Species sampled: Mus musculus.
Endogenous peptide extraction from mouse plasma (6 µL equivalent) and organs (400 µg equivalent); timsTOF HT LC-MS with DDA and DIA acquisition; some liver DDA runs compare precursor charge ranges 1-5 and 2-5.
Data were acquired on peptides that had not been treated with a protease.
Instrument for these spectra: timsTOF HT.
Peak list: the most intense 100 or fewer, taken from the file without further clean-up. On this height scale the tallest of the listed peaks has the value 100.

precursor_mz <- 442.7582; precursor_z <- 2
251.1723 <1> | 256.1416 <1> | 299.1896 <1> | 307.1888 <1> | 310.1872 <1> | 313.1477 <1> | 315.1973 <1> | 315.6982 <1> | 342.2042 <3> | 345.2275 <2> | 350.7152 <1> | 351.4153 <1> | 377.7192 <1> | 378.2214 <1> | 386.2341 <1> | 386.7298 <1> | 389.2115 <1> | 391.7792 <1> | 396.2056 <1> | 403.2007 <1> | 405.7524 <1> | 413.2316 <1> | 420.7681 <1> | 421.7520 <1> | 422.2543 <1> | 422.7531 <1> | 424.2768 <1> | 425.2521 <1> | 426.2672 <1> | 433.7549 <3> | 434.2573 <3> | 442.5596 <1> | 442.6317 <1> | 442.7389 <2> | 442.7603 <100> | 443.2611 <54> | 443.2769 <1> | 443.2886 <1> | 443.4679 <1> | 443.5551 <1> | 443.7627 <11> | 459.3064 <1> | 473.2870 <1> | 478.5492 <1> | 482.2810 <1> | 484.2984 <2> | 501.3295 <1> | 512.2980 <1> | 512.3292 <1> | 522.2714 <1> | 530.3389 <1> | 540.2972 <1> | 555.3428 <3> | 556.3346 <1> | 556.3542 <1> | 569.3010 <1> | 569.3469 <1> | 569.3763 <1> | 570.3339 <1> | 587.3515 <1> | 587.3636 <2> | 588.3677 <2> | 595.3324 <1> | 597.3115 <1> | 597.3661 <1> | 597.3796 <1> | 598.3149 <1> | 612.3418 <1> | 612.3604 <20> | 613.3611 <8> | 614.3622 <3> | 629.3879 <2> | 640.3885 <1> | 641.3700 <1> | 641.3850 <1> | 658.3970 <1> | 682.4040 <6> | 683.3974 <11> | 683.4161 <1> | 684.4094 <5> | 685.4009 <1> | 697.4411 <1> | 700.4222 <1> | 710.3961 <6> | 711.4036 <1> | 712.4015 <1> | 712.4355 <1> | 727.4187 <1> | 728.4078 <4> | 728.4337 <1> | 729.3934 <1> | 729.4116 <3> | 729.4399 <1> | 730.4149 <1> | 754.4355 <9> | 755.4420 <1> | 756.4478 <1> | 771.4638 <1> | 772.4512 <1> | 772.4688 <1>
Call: [Acetyl]-AAAGARGLR, 99%
Mods: acetylation on the N-terminus | Calculated monoisotopic mass: 883.4988 Da | Error: +3.4 ppm | Matched intensity: 79% | Bond coverage: 8 of 8 | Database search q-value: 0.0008 | Protein: Mitochondrial pyruvate carrier 2 (Mpc2, Q9D023) | Position in protein: 2-10
Ions assigned: 251.1723 y4++, 313.1477 b4, 315.1973 y6++, 315.6982 y6++ M+1, 342.2042 y7-NH3++, 345.2275 y3, 350.7152 y7++, 377.7192 y8-NH3++, 386.2341 y8++, 433.7549 precursor-H2O++, 434.2573 precursor-H2O++ M+1, 442.7603 precursor++, 443.2611 precursor++ M+1, 484.2984 y4-NH3, 501.3295 y4, 512.2980 a6, 522.2714 b6-H2O, 540.2972 b6, 555.3428 y5-NH3, 597.3115 b7, 598.3149 b7 M+1, 612.3604 y6-NH3, 613.3611 y6-NH3 M+1, 614.3622 y6-NH3 M+2, 629.3879 y6, 682.4040 a8, 683.3974 y7-NH3, 700.4222 y7, 710.3961 b8, 711.4036 b8 M+1, 712.4015 b8 M+2, 754.4355 y8-NH3, 755.4420 y8-NH3 M+1, 756.4478 y8-NH3 M+2, 771.4638 y8, 772.4688 y8 M+1